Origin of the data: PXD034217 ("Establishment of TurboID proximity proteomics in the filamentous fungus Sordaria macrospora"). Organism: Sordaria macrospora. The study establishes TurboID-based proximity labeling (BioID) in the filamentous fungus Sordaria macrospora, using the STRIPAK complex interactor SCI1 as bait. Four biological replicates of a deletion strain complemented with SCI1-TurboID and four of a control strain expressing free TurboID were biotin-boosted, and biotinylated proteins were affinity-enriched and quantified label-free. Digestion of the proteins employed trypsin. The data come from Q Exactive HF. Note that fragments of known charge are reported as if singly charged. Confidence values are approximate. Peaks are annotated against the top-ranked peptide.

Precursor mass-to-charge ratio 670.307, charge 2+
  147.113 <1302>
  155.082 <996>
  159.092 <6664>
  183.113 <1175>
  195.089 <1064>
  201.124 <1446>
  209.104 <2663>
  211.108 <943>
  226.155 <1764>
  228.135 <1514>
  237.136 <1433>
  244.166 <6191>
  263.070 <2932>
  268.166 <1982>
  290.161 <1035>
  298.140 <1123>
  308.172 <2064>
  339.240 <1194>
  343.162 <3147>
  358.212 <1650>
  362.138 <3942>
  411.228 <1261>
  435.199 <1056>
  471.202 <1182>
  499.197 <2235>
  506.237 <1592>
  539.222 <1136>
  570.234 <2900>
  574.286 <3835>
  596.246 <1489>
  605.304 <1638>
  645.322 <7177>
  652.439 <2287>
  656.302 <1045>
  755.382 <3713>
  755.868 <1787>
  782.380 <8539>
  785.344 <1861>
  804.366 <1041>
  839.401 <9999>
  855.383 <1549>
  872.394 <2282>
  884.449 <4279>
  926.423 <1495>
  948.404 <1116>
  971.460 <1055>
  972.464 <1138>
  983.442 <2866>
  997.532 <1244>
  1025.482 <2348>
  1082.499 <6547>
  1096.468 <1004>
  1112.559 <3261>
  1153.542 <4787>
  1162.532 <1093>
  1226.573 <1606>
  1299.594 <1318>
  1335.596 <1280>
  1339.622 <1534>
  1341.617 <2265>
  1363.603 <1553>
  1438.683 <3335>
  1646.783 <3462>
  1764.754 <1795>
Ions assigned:
| m/z | ion |
|---|---|
| 839.401 | y8 |
| 782.380 | y7 |
| 645.322 | y6 |
| 159.092 | imm W |
| 1082.499 | y10 |
| 244.166 | y2 |
| 1153.542 | y11 |
| 574.286 | y5 |
| 1025.482 | y9 |
| 226.155 | y2-18 |
| 358.212 | y3 |
| 1339.622 | parent |
| 147.113 | y1 |
| 1096.468 | b10 |
Best hit: WAGWGHASENPK
Confidence: high
Modifications: none
Chemical formula: C61H82N18O17
Measured neutral mass: 1338.599 Da
Order not shown by the fragments: S8-E9